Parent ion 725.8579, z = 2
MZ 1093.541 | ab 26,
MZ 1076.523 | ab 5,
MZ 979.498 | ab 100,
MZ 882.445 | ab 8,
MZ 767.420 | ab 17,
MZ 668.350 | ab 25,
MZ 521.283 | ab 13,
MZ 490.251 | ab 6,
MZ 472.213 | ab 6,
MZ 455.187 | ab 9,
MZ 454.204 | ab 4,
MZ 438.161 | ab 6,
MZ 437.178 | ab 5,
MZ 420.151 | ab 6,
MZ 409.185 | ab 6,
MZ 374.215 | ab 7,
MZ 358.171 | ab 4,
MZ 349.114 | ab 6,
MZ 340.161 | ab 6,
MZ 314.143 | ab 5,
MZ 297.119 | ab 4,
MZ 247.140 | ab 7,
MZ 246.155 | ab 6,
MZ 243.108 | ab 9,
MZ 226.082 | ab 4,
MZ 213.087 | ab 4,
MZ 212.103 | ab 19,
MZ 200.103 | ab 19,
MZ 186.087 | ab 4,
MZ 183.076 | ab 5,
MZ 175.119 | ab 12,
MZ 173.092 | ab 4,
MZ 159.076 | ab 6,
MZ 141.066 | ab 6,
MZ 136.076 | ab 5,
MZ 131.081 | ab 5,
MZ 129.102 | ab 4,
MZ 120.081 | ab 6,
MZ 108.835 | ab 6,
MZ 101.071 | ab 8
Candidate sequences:
#1 GTAQNPDVFFQAR, probability 0.99
PTMs: none
Calculated monoisotopic mass: 1449.7001 Da
Precursor error: +0.8 ppm
Explained intensity: 83%
Bonds covered: 10 of 12
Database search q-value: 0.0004
Order not shown by the fragments: G1-T2, A3-Q4
Peak identities: y8 at 979.498 | y9 at 1093.541 | y5 at 668.350 | b3-H2O at 212.103 | internal AQ at 200.103 | y6 at 767.420 | y4 at 521.283 | y1 at 175.119 | internal QN at 243.108 | b5-NH3 at 455.187 | immonium Q at 101.071 | y7 at 882.445 | y3 at 374.215 | y2 at 246.155 | b2 at 159.076 | b2-H2O at 141.066 | b4-H2O at 340.161 | immonium F at 120.081 | b5 at 472.213 | y8^2 at 490.251 | internal AQN at 314.143 | y9-NH3 at 1076.523 | a2 at 131.081 | internal PD at 213.087 | b4 at 358.171 | b5-H2O at 454.204 | internal TA at 173.092

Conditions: The proteins were cleaved with trypsin. Instrument: Q Exactive, HCD.